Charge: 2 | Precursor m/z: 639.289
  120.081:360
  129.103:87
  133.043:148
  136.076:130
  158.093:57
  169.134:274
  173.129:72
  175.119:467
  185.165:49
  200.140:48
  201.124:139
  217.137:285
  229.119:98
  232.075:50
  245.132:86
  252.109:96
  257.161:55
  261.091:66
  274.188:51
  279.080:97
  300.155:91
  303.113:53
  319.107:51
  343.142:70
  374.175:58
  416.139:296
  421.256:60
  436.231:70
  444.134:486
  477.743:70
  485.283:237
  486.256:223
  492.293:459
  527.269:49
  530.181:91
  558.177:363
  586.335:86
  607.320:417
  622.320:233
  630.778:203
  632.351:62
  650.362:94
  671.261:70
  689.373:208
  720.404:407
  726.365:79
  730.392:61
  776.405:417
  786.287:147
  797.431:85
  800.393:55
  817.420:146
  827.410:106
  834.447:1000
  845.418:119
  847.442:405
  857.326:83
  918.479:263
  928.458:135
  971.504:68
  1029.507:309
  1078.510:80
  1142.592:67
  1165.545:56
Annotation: 175.119 [y1 +R], 274.188 [y2 +V], 421.256 [y3 +F], 492.293 [y4 +A], 607.320 [y5 +D], 720.404 [y6 +L], 834.447 [y7 +N], 971.504 [y8 +H], 486.256 [y8(2+)], 444.134 [b3 +C(pyrocam)YH], 558.177 [b4 +N], 671.261 [b5 +L], 786.287 [b6 +D], 857.326 [b7 +A], 158.093 [y1-17], 257.161 [y2-17], 817.420 [y7-17], 477.743 [y8-17(2+)], 279.080 [a2], 416.139 [a3], 530.181 [a4], 630.778 [parent-17(2+)], 201.124 [internal-LD-28], 229.119 [internal-LD], 252.109 [internal-HN], 300.155 [internal-LDA], 120.081 [Imm-F], 136.076 [Imm-Y]
Top hit: C(pyrocam)YHNLDAFVR (confidence 75%)

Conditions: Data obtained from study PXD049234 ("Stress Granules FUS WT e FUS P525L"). The biological material was derived from Homo sapiens. The sample: material: stress granule immunoprecipitate; genotype: FUS P525L; treatment: anti-GFP pull-down (GFP-G3BP1); stress: sodium arsenite 0.5 mM. The proteins were cleaved with trypsin. Mass spectrometer Orbitrap Exploris 480, fragmentation HCD.